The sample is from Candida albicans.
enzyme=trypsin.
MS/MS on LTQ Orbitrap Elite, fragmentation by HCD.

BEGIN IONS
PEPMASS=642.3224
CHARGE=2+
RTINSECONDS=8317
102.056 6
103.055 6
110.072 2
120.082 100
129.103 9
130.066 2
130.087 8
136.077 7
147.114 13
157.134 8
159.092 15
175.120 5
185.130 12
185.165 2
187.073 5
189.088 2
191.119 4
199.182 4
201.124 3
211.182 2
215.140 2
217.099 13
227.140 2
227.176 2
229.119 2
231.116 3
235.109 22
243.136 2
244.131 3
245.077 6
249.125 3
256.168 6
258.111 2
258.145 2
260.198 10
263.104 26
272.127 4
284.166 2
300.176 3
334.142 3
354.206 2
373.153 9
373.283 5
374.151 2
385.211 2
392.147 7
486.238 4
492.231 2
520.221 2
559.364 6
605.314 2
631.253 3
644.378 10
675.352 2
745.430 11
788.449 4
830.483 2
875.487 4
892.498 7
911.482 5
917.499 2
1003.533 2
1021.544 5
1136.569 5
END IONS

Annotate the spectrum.
147.114: y_1
260.198: y_2
373.283: y_3
559.364: y_4
745.430: y_6
892.498: y_7
1021.544: y_8
1136.569: y_9
263.104: b_2
392.147: b_3
129.103: y_1-H2O
130.087: y_1-NH3
1003.533: y_8-H2O
235.109: a_2
187.073: internal GE
199.182: internal LL-CO
227.176: internal LL
245.077: internal DE
334.142: internal EFG
373.153: internal GEW
486.238: internal GEWL
520.221: internal FGEW
102.056: E immonium
120.082: F immonium
159.092: W immonium

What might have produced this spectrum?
{"FDEFGEWLLK": "confident, 99%"}

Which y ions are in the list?
y1, y2, y3, y4, y6, y7, y8 and y9.

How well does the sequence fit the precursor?
With a calculated m/z of 642.3190, the error comes to +5.3 ppm.

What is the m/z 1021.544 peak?
The signal at m/z 1021.544 is annotated y_8: the last 8 residues (EFGEWLLK), charge 1+.

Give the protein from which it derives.
Translation initiation factor eIF5 (TIF5, A0A1D8PNF5), residues 261 to 270.